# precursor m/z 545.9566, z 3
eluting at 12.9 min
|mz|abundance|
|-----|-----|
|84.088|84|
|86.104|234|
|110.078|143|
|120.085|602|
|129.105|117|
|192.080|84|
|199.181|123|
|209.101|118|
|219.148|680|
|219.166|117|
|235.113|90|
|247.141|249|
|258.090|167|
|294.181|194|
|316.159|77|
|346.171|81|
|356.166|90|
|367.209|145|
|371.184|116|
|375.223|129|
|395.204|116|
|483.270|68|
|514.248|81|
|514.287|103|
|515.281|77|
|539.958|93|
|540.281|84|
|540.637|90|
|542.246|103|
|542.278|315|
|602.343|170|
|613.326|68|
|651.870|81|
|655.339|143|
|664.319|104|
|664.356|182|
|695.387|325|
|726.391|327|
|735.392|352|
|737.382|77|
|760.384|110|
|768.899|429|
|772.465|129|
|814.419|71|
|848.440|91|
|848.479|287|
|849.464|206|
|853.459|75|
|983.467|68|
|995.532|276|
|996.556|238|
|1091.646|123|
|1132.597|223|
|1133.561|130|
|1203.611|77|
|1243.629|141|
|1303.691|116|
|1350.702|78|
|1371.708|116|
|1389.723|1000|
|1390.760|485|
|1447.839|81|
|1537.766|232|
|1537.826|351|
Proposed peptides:
- VFSVAHFLAPC(cam)IFK: 0.99
Monoisotopic mass: 1634.8643 Da | Error: -10.0 ppm | Intensity explained: 38% | Backbone bonds with an ion: 9 of 13 | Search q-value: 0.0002 | Precursor neutral mass: 1634.848 Da
Ion assignments: a2 at 219.148; b2 at 247.141; y2 at 294.181; internal SVAH at 395.204; precursor-H2O^3 at 539.958; precursor-NH3^3 at 540.281; y5 at 664.356; y6 at 735.392; y13-NH3^2 at 760.384; y13^2 at 768.899; y7 at 848.479; y8 at 995.532; y9 at 1132.597; y10 at 1203.611; y12-H2O at 1371.708; y12 at 1389.723

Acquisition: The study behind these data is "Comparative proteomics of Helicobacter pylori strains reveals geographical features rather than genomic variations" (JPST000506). The protease used was trypsin.